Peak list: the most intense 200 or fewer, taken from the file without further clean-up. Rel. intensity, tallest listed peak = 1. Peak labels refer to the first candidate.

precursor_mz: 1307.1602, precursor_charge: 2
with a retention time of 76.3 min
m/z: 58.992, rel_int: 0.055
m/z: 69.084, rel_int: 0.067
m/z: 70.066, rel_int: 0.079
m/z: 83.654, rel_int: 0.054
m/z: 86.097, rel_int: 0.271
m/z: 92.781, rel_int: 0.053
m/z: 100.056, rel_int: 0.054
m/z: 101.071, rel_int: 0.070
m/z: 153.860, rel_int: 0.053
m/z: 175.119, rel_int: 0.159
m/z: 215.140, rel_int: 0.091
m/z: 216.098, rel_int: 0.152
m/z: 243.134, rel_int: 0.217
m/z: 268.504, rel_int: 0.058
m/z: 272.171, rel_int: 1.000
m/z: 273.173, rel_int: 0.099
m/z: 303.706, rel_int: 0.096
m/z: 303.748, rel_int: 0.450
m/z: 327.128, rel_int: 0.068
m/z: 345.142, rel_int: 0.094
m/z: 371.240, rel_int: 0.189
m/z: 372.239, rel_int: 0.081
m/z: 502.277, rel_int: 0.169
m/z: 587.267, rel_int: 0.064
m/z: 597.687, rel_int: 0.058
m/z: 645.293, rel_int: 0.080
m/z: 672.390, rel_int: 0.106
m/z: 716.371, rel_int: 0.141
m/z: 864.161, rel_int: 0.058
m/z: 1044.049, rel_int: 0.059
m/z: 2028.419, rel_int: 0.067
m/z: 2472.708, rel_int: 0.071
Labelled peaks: 175.119: y1 +R, 272.171: y2 +P, 371.240: y3 +V, 502.277: y4 +M, 672.390: y6 +GL, 243.134: b2 +IE, 587.267: b5 +SQE, 215.140: a2, 216.098: internal-SQ, 327.128: internal-ESQ-H2O, 345.142: internal-ESQ, 70.066: imm P, 86.097: imm L/I, 101.071: imm Q, 273.173: y2 iso1
Leading candidate: IESQEGIDNLDAILEVSDGLMVPR
Confidence in the match: 90%
Chemical formula: C111H185N29O41S; Monoisotopic mass: 2612.3003 Da; Precursor mass error: +2.1 ppm; Cleavages seen: 7 of 23; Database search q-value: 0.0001; From protein: Pyruvate kinase (FTRO_0020520, A0A3F3GXP2); Residues: 222-245; Observed mass: 2612.306 Da

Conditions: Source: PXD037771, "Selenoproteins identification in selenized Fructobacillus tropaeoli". Species sampled: Fructobacillus tropaeoli. Experimental condition: strain: CRL 2034; material: cell-free extract; medium: MRSf; time: 24 h growth; extract: size-exclusion chromatography selenium peak fraction, trypsin digest. The proteins were cleaved with trypsin. Data were collected with HCD fragmentation on Q Exactive HF.